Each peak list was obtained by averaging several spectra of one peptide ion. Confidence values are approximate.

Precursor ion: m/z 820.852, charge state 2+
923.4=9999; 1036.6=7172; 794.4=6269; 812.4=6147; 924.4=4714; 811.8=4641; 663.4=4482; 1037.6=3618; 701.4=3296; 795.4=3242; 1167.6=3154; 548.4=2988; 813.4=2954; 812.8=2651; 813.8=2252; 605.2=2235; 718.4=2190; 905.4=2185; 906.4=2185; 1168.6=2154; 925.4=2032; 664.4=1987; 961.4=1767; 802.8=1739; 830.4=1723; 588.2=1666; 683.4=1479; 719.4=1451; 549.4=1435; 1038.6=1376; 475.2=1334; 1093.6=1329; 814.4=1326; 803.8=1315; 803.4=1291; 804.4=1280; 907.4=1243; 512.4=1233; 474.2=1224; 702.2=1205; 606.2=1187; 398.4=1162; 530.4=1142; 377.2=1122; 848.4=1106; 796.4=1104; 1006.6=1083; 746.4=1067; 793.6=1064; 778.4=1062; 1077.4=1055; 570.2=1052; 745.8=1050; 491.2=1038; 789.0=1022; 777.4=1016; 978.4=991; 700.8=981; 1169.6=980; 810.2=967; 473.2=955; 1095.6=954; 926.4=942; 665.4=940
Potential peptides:
1. LDNMMIEMDGTENK (prob. 99%)
Chemical formula: C65H109N17O26S3
Monoisotopic mass: 1639.6892 Da
Bond coverage: 7 of 13
Fragment annotation: y4 (491.2), y5 (548.4), y6 (663.4), y7 (794.4), y8 (923.4), y9 (1036.6), y10 (1167.6), b4 (474.2), b5 (605.2), b6 (718.4), b8 (978.4), b9 (1093.6), y7-NH3 (777.4), y8-H2O (905.4), y8-NH3 (906.4), b5-NH3 (588.2), b6-NH3 (701.4), b7-NH3 (830.4), precursor-H2O 2+ (811.8), y5 isotope (549.4), b5 isotope (606.2), y6 isotope (664.4), y7 isotope (795.4), y8-NH3 isotope (907.4), y8 isotope (924.4), y9 isotope (1037.6), y10 isotope (1168.6)

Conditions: Derived from Danio rerio. Fragmentation was carried out by CID. Fragment m/z values are accurate only to about 0.5.